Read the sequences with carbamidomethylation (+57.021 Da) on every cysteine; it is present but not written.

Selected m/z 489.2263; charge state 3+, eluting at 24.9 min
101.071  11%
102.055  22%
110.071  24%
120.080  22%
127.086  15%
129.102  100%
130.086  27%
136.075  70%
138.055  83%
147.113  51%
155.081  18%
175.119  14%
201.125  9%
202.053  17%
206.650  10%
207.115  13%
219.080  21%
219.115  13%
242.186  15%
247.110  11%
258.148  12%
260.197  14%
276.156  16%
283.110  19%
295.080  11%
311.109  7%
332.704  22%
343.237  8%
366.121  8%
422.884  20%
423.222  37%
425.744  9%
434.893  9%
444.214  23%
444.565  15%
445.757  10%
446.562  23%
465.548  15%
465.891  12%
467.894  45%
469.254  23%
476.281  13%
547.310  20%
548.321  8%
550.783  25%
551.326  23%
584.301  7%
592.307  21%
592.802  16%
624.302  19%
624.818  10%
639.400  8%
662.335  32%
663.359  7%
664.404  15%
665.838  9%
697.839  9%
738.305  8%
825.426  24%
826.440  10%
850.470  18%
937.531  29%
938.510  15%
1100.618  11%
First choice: SMM[Oxidation]YSGELKFEK (99%)
Monoisotopic mass: 1464.6629 Da
Precursor mass error: -4.0 ppm
Order not fixed by the main ion series: S1-M2, G6-E7
Identified fragments: 129.102 y1-H2O; 136.075 imm Y; 147.113 y1; 467.894 precursor-CH4SO 3+; 423.222 y3; 130.086 y1-NH3; 550.783 y9 2+; 469.254 y8 2+; 551.326 y4; 102.055 imm E; 332.704 y5 2+; 120.080 imm F; 219.080 b2; 592.307 y10-CH4SO 2+; 624.302 y10 2+; 850.470 y7; 276.156 y2; 664.404 y5; 258.148 y2-H2O; 425.744 y7 2+; 366.121 b3

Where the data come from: The biological source of the sample is Homo sapiens. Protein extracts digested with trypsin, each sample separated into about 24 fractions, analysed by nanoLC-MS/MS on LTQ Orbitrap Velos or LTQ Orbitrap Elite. enzyme=trypsin. Fragmentation mode: HCD.